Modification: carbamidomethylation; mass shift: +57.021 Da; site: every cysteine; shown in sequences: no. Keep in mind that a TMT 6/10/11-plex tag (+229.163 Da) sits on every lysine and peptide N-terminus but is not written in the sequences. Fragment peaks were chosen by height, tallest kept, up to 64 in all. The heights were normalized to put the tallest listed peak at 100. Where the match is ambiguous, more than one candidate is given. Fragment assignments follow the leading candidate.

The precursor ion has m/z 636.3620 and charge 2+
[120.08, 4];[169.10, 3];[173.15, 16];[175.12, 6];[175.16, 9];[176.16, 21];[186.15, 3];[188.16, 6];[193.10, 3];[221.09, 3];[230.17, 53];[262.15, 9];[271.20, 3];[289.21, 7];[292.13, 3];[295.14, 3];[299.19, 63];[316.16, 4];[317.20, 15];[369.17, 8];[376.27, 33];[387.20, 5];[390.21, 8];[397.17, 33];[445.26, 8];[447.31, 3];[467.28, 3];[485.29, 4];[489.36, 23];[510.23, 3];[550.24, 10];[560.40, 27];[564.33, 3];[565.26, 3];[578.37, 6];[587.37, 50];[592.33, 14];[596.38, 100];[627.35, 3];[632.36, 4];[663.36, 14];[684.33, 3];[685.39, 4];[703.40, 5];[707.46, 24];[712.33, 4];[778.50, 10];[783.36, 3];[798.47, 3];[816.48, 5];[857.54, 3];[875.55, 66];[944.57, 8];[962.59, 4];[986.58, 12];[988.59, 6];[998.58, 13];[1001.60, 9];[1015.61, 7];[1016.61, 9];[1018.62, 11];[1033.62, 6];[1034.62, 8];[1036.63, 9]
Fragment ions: 120.08 imm(F), 230.17 whole tag, 316.16 int PAF, 369.17 a1, 376.27 y1, 387.20 int PAFA, 397.17 b1, 467.28 b3-H3PO4, 489.36 y2, 560.40 y3, 565.26 b3, 587.37 p-H3PO4^2+, 627.35 p-H2O^2+, 684.33 a4, 685.39 b5-H3PO4, 707.46 y4, 712.33 b4, 778.50 y5, 783.36 b5, 798.47 b6-H3PO4, 875.55 y6
Proposed peptide: S(+79.97)PAFALK - 0.99
Modifications: phosphorylation on S1
Molecular formula: C51[13C]8H97N10[15N]2O16P
Intensity explained: 44%
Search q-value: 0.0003
Protein match: Targeting protein for Xklp2 (TPX2, Q9ULW0)
Residues: 486-492
Organism: Homo sapiens

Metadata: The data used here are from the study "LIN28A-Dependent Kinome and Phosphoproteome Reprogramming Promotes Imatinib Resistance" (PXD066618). The sample is from Homo sapiens. SP3 cleanup, LysC/trypsin digestion, TMT-11plex labelling with pervanadate-treated pTyr booster channel; SH2-superbinder pTyr enrichment then Ti4+-IMAC pSer/pThr enrichment; high-pH reversed-phase fractionation; nanoLC C18 on a Q Exactive Plus in DDA mode. Recorded for this sample: material: cells; medium: IMDM with GlutaMAX and 10% fetal bovine serum; extract: pSer/pThr phosphopeptides (Ti4+-IMAC). enzyme=trypsin. MS instrument: Q Exactive Plus | fragmentation: HCD.